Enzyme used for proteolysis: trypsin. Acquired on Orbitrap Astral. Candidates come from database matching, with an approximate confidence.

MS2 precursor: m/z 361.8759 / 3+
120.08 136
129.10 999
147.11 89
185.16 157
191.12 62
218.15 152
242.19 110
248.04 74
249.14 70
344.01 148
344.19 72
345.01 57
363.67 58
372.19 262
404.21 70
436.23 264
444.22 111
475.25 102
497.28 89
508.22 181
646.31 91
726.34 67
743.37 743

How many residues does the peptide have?
A total of 11 residues.

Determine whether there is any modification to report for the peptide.
Nope.

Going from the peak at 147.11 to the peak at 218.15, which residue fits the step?
The spacing of 71.04 matches alanine (A), whose residue mass is 71.04.

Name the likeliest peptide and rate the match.
VLKPGNAGEAK
Match probability: 99%

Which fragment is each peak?
129.10 -> y1-H2O | 147.11 -> y1 | 185.16 -> a2 | 218.15 -> y2 | 242.19 -> internal LK | 363.67 -> y8-NH3++ | 372.19 -> y8++ | 404.21 -> y4 | 436.23 -> y9++ | 475.25 -> y5 | 646.31 -> y7 | 726.34 -> y8-NH3 | 743.37 -> y8

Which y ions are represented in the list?
y1, y2, y4, y5, y7, y8 and y9.

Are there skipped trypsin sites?
Count: 0.